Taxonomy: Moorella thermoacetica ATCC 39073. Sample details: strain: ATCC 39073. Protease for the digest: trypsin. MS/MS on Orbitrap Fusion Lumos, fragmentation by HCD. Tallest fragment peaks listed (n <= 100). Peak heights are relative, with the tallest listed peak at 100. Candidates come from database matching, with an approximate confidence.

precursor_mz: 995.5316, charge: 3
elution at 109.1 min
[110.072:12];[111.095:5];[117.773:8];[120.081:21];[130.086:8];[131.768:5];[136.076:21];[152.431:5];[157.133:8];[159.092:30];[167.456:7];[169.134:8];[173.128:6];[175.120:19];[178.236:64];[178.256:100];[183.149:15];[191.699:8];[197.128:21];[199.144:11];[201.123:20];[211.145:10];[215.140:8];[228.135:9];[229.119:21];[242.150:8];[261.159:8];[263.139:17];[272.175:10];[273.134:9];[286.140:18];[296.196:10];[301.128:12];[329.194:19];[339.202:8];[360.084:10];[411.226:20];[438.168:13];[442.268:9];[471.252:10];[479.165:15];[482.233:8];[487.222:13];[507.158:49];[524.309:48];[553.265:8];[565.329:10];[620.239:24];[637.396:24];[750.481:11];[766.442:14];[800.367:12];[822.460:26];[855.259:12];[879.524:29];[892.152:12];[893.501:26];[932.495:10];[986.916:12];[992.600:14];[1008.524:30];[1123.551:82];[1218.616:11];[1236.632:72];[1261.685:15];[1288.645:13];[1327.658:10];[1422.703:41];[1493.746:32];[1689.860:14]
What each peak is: 175.120 y(1); 272.175 y(2); 329.194 y(3); 565.329 y(5); 822.460 y(8); 893.501 y(9); 1008.524 y(10); 1123.551 y(11); 1236.632 y(12); 1422.703 y(13); 1493.746 y(14); 1288.645 y(26)^2; 211.145 b(2); 524.309 b(5); 637.396 b(6); 750.481 b(7); 879.524 b(8); 992.600 b(9); 553.265 y(11)-H2O^2; 1218.616 y(12)-H2O; 183.149 a(2); 169.134 PV-CO internal; 173.128 SI-CO internal; 197.128 PV internal; 199.144 VV internal; 201.123 SI internal; 229.119 DI internal; 242.150 IGA internal; 296.196 PVV internal; 411.226 PVVD internal; 110.072 H immonium; 159.092 W immonium
Putative peptide: IPVVDIIEIGAGGGSIAWIDDAGSLHVGPR, 0.99
Calculated monoisotopic mass: 2983.5767 Da
Precursor mass error: -1.3 ppm
Intensity explained: 54%
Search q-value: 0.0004